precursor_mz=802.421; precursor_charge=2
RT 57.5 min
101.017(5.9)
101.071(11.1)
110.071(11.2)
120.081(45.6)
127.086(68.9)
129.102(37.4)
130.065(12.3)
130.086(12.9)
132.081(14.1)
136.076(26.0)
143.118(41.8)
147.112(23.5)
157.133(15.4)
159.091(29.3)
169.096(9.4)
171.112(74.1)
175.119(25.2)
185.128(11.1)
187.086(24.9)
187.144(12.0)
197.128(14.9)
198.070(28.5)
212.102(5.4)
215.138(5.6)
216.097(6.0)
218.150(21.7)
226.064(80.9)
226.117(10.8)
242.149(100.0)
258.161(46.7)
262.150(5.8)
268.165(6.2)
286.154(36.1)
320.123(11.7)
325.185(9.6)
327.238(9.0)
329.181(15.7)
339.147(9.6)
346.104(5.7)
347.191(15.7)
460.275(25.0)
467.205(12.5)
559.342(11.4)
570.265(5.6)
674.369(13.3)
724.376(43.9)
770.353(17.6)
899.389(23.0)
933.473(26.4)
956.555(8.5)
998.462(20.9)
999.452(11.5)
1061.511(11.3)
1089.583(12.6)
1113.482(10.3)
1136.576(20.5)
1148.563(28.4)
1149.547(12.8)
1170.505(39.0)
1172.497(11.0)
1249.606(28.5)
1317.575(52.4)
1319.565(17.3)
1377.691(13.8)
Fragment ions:
mz,ion
147.11,y1
218.15,y2
347.19,y3
460.28,y4
559.34,y5
674.37,y6
933.47,y8
1148.56,y10
1249.61,y11
171.11,b2
242.15,b3
129.10,y1-18
130.09,y1-17
329.18,y3-18
143.12,a2
101.07,immonium Q
Peptide call: GLALTSQMQDVLEAK
Certainty: 0.99
PTMs: none
Calculated mass: 1602.8287 Da
Matched intensity: 34%
Backbone bonds with an ion: 11 of 14
Protein match: Ras-related protein Rab-44 (RAB44, Q7Z6P3)
Protein positions: 249-263
Likely interfering peptide: VWFGDVEAETMYR, charge 2, m/z 801.86; its peaks: y1 175.12, b2 286.15, y4 570.27, y6 770.35, y7 899.39, y8 998.46, y9 1113.48, y10 1170.51, y11 1317.58

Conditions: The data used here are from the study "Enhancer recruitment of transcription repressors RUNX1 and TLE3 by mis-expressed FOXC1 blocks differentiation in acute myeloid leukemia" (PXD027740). organism=Homo sapiens. Sample details: strain: Fujioka; material: cultured cells, crosslinked nuclear lysate; clinical group: acute myeloid leukemia; treatment: FOXC1 antibody pull-down; extract: RIME immunoprecipitate. Cleavage enzyme: trypsin. Which instrument and fragmentation? Q Exactive and HCD.